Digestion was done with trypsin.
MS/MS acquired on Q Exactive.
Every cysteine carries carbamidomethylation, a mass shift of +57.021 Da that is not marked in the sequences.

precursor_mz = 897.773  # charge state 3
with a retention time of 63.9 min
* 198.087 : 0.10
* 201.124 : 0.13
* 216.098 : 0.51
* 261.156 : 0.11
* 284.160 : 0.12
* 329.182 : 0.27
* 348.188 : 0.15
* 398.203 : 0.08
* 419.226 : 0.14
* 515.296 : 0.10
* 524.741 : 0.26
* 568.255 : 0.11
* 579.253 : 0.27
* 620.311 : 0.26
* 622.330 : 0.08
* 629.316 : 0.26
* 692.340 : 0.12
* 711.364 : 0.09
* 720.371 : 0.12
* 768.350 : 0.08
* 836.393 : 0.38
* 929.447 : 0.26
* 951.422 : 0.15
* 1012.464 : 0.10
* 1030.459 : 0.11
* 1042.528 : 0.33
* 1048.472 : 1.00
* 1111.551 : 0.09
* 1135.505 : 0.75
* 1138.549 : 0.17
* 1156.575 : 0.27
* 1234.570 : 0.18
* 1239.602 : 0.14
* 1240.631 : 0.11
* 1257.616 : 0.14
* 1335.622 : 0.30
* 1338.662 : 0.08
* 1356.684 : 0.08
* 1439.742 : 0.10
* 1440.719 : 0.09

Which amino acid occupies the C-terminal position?
Lysine (K).

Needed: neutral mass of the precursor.
Using (m/z − 1.00728) × 3, the mass is 2690.297 Da.

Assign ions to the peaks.
| m/z | ion |
|---|---|
| 1048.47 | y_11 |
| 1135.51 | y_12 |
| 216.10 | b_2 |
| 836.39 | y_9 |
| 1042.53 | b_10 |
| 1335.62 | y_14 |
| 329.18 | b_3 |
| 579.25 | y_6 |
| 1156.58 | b_11 |
| 929.45 | b_9 |
| 524.74 | y_11^2 |
| 629.32 | b_12^2 |
| 620.31 | b_12-H2O^2 |
| 1234.57 | y_13 |
| 348.19 | y_4 |
| 951.42 | y_10 |
| 1257.62 | b_12 |
| 1239.60 | b_12-H2O |
| 419.23 | y_5 |
| 201.12 | internal TV |
| 720.37 | b_14-H2O^2 |
| 692.34 | y_7 |
| 284.16 | internal VSP |
| 261.16 | y_3 |
| 568.26 | y_12^2 |
| 1030.46 | y_11-H2O |
| 198.09 | b_2-H2O |
| 1440.72 | b_14-NH3 |
| 622.33 | b_6 |
| 1356.68 | b_13 |

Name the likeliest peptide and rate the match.
1. TNLVGHSGYLNTVTVSPDGSLCASGGK 99%

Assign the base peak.
m/z 1048.472 is y_11: the last 11 residues (PDGSLCASGGK), charge 1+.

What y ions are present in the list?
y3, y4, y5, y6, y7, y9, y10, y11, y12, y13 and y14.

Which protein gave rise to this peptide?
Guanine nucleotide-binding protein subunit beta-like protein (PANT1444_LOCUS20531, A0A7S0I4M9), residues 203 to 229.

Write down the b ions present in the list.
b2, b3, b6, b9, b10, b11, b12 and b13.